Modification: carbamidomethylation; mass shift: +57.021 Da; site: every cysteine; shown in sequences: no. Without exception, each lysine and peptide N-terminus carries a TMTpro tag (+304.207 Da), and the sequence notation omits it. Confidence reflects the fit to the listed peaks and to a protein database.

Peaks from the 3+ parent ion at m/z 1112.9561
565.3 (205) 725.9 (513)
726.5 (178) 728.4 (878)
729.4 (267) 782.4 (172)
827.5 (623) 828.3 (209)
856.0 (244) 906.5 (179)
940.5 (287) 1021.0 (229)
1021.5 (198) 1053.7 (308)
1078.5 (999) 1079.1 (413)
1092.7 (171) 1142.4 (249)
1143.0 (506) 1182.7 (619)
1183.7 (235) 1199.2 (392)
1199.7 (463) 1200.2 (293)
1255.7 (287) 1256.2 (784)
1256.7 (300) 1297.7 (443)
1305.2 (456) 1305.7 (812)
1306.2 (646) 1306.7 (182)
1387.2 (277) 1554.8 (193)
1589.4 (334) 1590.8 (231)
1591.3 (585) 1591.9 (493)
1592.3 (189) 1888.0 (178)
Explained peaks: 565.3 = y2 | 725.9 = b7(2+) | 728.4 = y3 | 729.4 = y3+i | 782.4 = b8(2+) | 827.5 = y4 | 828.3 = y4+i | 856.0 = b9(2+) | 906.5 = b10(2+) | 940.5 = y5 | 1021.0 = b12(2+) | 1053.7 = y6 | 1078.5 = b13(2+) | 1143.0 = b14(2+) | 1182.7 = y7 | 1183.7 = y7+i | 1199.2 = b15(2+) | 1255.7 = b16(2+) | 1305.7 = b17(2+) | 1387.2 = b18(2+) or y18-H2O(2+)
Interpretation: LQHGYKDIFTTQNELLVYNK (0.90)
Modifications: only the fixed ones
Share of listed intensity explained: 54%
Measured neutral mass: 3335.846 Da
Residues the ladder does not order: L1-D7, T11-Q12, N19-K20

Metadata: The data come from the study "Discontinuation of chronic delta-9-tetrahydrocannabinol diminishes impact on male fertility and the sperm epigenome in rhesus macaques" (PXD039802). Origin (species): Macaca mulatta. Conditions of this sample: run type: fraction series; material: seminal fluid; mixed conditions: pre-THC, moderate THC, heavy THC and post-discontinuation samples plus pooled reference. Enzymatic digestion was performed using trypsin. Acquired on Orbitrap Fusion. Fragment m/z values are accurate only to about 0.5.